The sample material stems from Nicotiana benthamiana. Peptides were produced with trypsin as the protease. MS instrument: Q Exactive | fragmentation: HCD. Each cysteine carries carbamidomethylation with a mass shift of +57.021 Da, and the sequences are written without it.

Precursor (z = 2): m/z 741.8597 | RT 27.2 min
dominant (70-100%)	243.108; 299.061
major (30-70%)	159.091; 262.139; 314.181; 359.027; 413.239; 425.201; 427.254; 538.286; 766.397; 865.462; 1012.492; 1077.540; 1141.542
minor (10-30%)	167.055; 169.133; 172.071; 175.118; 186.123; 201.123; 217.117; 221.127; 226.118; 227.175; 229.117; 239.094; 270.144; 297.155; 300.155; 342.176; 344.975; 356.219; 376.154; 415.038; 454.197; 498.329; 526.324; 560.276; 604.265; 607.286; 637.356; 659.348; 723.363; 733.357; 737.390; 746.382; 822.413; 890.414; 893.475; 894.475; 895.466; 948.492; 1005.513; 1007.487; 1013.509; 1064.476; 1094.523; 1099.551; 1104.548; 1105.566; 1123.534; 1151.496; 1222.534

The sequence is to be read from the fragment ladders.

The precursor sits at m/z 741.8597 with charge 2+, so the neutral mass is 1481.705 Da.

y-ion ladder, read starting at the C-terminus, from H2O plus a proton (19.018):
y2 262.139: +243.121 = maybe D + K, or R + S; order not shown
y3 425.201: +163.062 = Y
y4 538.286: +113.085 = L/I
y5 637.356: +99.070 = V
y6 766.397: +129.041 = E
y7 865.462: +99.065 = V
y8 1012.492: +147.030 = M(+15.99)
y9 1141.542: +129.050 = E
From the final y ion to the whole peptide (MH+): 341.17 = residues not identified by this step

From the N-terminus, the b series, with one proton (1.007) as its origin:
b 243.108: +242.101 = maybe N + Q; order not shown
b 342.176: +99.068 = V

These singly charged ions give only part of the sequence: <gap 242.101>VEM[Oxidation]VEVLY<gap 243.121>. Mass does not tell L from I, so L stands for either.

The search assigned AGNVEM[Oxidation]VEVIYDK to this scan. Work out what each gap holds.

The gap of 242.101 is AGN, calculated 242.102.
The gap of 243.121 is DK, calculated 243.122.
Whole peptide: calculated 1481.707 Da, measured 1481.705.

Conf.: 0.99
Identified fragments: b3 (243.108), y3 (425.201), y9 (1141.542), y9-CH4SO (1077.540), y4 (538.286), a4 (314.181), y8 (1012.492), y6 (766.397), y7 (865.462), y2 (262.139), y5 (637.356), y9-H2O (1123.534), b4 (342.176), VEM[Oxidation] internal (376.154)